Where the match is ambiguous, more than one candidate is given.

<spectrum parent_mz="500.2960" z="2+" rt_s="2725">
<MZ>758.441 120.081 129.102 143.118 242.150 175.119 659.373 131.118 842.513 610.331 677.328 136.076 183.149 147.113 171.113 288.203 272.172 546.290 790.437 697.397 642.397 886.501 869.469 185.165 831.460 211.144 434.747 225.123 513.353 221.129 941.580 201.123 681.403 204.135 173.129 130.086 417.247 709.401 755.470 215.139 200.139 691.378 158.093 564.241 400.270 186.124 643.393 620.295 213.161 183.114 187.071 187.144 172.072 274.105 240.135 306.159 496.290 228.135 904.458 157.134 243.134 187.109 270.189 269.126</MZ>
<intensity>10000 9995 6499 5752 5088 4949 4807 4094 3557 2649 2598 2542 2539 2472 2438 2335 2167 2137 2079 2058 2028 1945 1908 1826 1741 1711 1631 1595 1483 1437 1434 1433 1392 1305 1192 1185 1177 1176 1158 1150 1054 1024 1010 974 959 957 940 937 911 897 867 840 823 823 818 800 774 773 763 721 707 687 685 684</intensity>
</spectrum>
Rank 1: IQVLEELR (confidence 99%)
Monoisotopic mass: 998.5760 Da | Precursor error: +1.4 ppm | Share of listed intensity explained: 29% | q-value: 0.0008 | Stretches of unproven order: none
Annotated peaks: 175.119: y1 +R; 288.203: y2 +L; 417.247: y3 +E; 546.290: y4 +E; 659.373: y5 +L; 758.441: y6 +V; 886.501: y7 +Q; 242.150: b2 +IQ; 158.093: y1-NH3; 869.469: y7-NH3; 434.747: y7-H2O(2+); 225.123: b2-NH3

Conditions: Sample details: organism: Metallosphaera javensis; material: whole cells; treatment: none (host monoculture). The peptides come from proteins digested with trypsin. Instrument: Orbitrap Exploris 480; fragmentation: HCD.